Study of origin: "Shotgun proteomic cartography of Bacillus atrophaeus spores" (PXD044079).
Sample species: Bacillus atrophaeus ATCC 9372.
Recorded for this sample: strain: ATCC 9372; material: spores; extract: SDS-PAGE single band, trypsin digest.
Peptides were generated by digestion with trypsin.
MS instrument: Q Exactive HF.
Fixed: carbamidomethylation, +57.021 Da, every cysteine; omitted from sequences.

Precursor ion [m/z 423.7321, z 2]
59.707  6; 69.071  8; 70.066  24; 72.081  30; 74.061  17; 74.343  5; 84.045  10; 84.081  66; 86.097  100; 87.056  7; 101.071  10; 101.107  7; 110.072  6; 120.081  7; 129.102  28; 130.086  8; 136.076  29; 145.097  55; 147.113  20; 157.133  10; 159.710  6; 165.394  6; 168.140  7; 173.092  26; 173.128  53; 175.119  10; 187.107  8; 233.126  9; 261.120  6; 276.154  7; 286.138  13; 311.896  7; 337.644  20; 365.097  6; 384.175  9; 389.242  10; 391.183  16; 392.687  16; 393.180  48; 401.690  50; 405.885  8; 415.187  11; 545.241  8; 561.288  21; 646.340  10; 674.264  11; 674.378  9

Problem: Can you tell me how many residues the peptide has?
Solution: It has 8 residues.

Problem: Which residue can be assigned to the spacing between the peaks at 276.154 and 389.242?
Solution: Peak-to-peak difference 113.088; matches leucine or isoleucine (L/I), residue mass 113.084.

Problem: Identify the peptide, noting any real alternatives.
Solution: TAIGDIEK
Estimated confidence: very strong

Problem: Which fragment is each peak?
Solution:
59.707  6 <?>; 69.071  8 <?>; 70.066  24 <?>; 72.081  30 <?>; 74.061  17 <a(1)+>; 74.343  5 <?>; 84.045  10 <immonium E-H2O>; 84.081  66 <immonium K-NH3>; 86.097  100 <immonium L/I>; 87.056  7 <?>; 101.071  10 <?>; 101.107  7 <immonium K>; 110.072  6 <?>; 120.081  7 <?>; 129.102  28 <y(1)-H2O+>; 130.086  8 <y(1)-NH3+>; 136.076  29 <?>; 145.097  55 <a(2)+>; 147.113  20 <y(1)+>; 157.133  10 <?>; 159.710  6 <?>; 165.394  6 <?>; 168.140  7 <?>; 173.092  26 <b(2)+>; 173.128  53 <?>; 175.119  10 <?>; 187.107  8 <?>; 233.126  9 <?>; 261.120  6 <?>; 276.154  7 <y(2)+>; 286.138  13 <internal-IGD>; 311.896  7 <?>; 337.644  20 <?>; 365.097  6 <?>; 384.175  9 <?>; 389.242  10 <y(3)+>; 391.183  16 <?>; 392.687  16 <?>; 393.180  48 <?>; 401.690  50 <?>; 405.885  8 <?>; 415.187  11 <?>; 545.241  8 <?>; 561.288  21 <y(5)+>; 646.340  10 <?>; 674.264  11 <?>; 674.378  9 <y(6)+>

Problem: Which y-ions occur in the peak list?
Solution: y1, y2, y3, y5 and y6.

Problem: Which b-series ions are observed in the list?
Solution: b2.

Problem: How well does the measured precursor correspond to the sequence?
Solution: The theoretical value, m/z 423.7320, yields a relative error of +0.2 ppm.